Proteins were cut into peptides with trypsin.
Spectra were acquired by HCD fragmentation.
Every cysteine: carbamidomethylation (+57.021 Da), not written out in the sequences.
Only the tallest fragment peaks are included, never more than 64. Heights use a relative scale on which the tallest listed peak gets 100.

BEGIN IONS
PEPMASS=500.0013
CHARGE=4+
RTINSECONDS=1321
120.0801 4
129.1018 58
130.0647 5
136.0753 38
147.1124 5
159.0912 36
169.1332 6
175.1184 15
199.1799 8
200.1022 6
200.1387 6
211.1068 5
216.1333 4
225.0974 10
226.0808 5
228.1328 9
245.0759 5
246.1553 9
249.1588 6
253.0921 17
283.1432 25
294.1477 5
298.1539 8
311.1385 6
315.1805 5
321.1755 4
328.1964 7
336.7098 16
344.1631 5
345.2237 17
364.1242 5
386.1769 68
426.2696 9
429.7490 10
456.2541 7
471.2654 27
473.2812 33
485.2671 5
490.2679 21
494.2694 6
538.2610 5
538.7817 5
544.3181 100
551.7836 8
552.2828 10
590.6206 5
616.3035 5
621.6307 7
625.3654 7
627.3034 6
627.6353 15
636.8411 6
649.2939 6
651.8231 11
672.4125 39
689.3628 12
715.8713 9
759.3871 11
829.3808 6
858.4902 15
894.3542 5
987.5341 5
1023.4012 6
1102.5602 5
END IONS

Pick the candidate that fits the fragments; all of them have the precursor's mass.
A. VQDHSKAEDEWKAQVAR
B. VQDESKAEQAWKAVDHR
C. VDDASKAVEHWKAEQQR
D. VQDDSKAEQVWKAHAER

Answer: A
Counting the matched b and y ions gives 20 for A, 6 for B, 3 for C and 4 for D.

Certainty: 0.99
Fragment assignments:
mz,ion
159.0912,W immonium
175.1184,y1+
200.1022,int. AQ
200.1387,a2+
211.1068,b2-NH3+
216.1333,int. SK
225.0974,int. HS
228.1328,b2+
245.0759,int. ED
246.1553,y2+
253.0921,int. DH
315.1805,int. WK
328.1964,y3-NH3+
336.7098,y6++
345.2237,y3+
429.7490,y7++
456.2541,y4-NH3+
473.2812,y4+
485.2671,y8-H2O++
494.2694,y8++
544.3181,y5+
551.7836,y9++
552.2828,y14+++
590.6206,y15+++
616.3035,y10++
651.8231,y11++
672.4125,y6+
715.8713,y12++
759.3871,y13++
858.4902,y7+
987.5341,y8+
1102.5602,y9+